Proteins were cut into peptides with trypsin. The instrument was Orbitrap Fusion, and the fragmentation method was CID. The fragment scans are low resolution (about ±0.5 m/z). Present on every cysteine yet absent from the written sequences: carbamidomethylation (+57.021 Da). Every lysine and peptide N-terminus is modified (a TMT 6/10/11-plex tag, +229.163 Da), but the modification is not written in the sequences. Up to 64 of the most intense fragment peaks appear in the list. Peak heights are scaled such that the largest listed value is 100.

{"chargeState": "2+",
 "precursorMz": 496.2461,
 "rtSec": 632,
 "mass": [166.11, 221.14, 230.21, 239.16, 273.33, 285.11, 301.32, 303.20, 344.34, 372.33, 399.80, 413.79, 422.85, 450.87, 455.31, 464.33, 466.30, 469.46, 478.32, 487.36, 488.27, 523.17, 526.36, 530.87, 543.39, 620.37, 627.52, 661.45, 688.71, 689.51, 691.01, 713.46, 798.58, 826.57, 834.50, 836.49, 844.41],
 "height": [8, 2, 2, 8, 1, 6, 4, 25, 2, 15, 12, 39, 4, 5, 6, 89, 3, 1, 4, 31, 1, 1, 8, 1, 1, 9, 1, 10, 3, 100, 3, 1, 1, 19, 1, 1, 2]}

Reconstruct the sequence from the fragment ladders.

Precursor (2+) at m/z 496.2461: neutral mass 990.478 Da.

y ladder (C-terminus first), start = water + proton (19.018):
y1 166.11: +147.09 = perhaps F, or M(+15.99)
y2 303.20: +137.09 = H
y3 466.30: +163.10 = Y
y5 620.37: +154.07 = perhaps G + P (order unknown)
Gap between the last y ion and the whole peptide (MH+): 371.11 = perhaps A + A, after taking off the terminal +229.16

b ladder, starting at 1.007 for a proton, read from the N-terminus:
b1 301.32: +300.31 = A with the terminal +229.16
b2 372.33: +71.01 = A
b4 526.36: +154.03 = perhaps G + P (order unknown)
b5 689.51: +163.15 = Y
b6 826.57: +137.06 = H
Spacing between the final b ion and MH+ minus water: 146.90 = perhaps F, or M(+15.99)

So far the sequence reads AA<gap 154.03>YH<gap 147.09>, with masses in place of the unread parts.

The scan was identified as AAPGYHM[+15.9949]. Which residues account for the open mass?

PG weighs 154.074, for the gap of 154.03.
M[+15.9949] weighs 147.035, for the gap of 147.09.
Calculated mass 990.480 Da; observed 990.478 Da.

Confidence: confident
Fragment matches: 166.11 is y1, 273.33 is a1, 285.11 is y2-H2O, 301.32 is b1, 303.20 is y2, 372.33 is b2, 413.79 is b6++, 466.30 is y3, 487.36 is prec-H2O++, 526.36 is b4, 620.37 is y5, 661.45 is a5, 689.51 is b5, 826.57 is b6